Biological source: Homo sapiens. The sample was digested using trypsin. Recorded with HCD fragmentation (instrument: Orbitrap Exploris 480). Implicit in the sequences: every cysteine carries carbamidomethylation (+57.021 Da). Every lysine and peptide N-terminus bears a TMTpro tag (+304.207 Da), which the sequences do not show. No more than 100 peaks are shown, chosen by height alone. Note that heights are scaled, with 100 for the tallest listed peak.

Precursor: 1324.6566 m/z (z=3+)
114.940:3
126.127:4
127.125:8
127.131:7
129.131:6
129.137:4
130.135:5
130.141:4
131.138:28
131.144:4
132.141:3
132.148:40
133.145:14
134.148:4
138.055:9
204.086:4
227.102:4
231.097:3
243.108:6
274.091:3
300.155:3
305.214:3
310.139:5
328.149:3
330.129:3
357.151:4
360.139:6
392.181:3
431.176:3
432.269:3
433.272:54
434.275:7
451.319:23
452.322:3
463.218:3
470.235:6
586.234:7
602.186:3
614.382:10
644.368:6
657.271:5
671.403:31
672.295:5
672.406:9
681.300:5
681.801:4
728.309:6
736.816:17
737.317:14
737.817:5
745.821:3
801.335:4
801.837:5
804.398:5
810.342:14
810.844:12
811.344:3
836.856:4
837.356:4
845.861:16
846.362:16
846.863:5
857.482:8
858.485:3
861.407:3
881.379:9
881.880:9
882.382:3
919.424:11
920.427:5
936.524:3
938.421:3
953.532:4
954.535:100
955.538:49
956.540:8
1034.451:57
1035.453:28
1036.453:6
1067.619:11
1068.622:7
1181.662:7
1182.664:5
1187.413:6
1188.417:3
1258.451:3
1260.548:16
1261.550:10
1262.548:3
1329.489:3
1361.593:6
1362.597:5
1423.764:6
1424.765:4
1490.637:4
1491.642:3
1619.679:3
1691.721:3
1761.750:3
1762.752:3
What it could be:
  QPNCDDPETEEAALVAIDYINQNLPWGYK - secure, 99%
Molecular formula: C164[13C]14H269N39[15N]4O57S | Mass error: -1.6 ppm | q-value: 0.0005 | Protein's organism: Homo sapiens | Neutral mass: 3970.948 Da
Fragment annotation: 126.127: reporter ion, 127.125: reporter ion, 127.131: reporter ion, 129.131: reporter ion, 129.137: reporter ion, 130.135: reporter ion, 130.141: reporter ion, 131.138: reporter ion, 131.144: reporter ion, 132.141: reporter ion, 132.148: reporter ion, 133.145: reporter ion, 134.148: reporter ion, 227.102: internal PE, 231.097: internal ET, 243.108: internal NQ, 300.155: internal AID, 305.214: tag ion, 310.139: internal PET-H2O, 328.149: internal PET, 330.129: internal EEA, 357.151: internal NQN, 360.139: internal ETE, 392.181: internal IDY, 431.176: internal TEEA, 433.272: b1, 434.275: b1 M+1, 451.319: y1, 452.322: y1 M+1, 463.218: internal AIDY, 470.235: internal INQN, 586.234: internal PETEE, 602.186: internal PNCDD, 614.382: y2, 644.368: b3, 657.271: internal PETEEA, 671.403: y3, 672.406: y3 M+1, 804.398: b4, 857.482: y4, 858.485: y4 M+1, 919.424: b5, 920.427: b5 M+1, 954.535: y5, 955.538: y5 M+1, 956.540: y5 M+2, 1034.451: b6, 1035.453: b6 M+1, 1036.453: b6 M+2, 1067.619: y6, 1068.622: y6 M+1, 1181.662: y7, 1182.664: y7 M+1, 1260.548: b8, 1261.550: b8 M+1, 1262.548: b8 M+2, 1361.593: b9, 1362.597: b9 M+1, 1423.764: y9, 1424.765: y9 M+1, 1490.637: b10, 1491.642: b10 M+1, 1619.679: b11, 1761.750: b13, 1762.752: b13 M+1